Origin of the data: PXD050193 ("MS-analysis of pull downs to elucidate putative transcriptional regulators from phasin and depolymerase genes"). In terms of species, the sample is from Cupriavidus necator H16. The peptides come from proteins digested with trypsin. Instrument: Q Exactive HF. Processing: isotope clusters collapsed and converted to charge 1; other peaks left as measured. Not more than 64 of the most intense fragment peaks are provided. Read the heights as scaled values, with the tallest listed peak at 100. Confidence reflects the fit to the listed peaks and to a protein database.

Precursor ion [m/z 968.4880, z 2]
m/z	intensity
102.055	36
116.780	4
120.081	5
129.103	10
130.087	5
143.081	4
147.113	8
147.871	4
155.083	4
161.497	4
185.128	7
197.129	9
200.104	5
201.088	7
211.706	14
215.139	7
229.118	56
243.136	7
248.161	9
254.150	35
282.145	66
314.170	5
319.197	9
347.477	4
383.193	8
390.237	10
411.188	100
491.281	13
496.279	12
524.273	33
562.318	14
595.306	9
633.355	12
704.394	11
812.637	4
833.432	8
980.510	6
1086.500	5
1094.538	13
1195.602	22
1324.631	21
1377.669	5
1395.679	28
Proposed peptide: QAVEIAETNFQ[+0.9840]AAATAATK (confidence 0.98)
Modifications: deamidation on Q11
Elemental formula: C83H134N22O31
Backbone bonds with an ion: 15 of 18
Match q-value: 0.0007
Source protein: Phasin (phaP1, Q0KBV4)
Protein's organism: Cupriavidus necator
Observed mass: 1934.961 Da
Ions assigned: 102.06 = immonium E; 120.08 = immonium F; 129.10 = y1-H2O; 130.09 = y1-NH3; 143.08 = AA internal; 147.11 = y1; 185.13 = IA internal; 200.10 = b2; 201.09 = AE internal; 215.14 = EI-CO internal; 229.12 = VE internal; 243.14 = EI internal; 248.16 = y2; 282.15 = b3-NH3; 314.17 = EIA internal; 319.20 = y3; 390.24 = y4; 411.19 = b4-NH3; 491.28 = y5; 524.27 = b5-NH3; 562.32 = y6; 595.31 = b6-NH3; 633.36 = y7; 704.39 = y8; 833.43 = y9; 980.51 = y10; 1086.50 = b10-NH3; 1094.54 = y11; 1195.60 = y12; 1324.63 = y13; 1377.67 = y14-H2O; 1395.68 = y14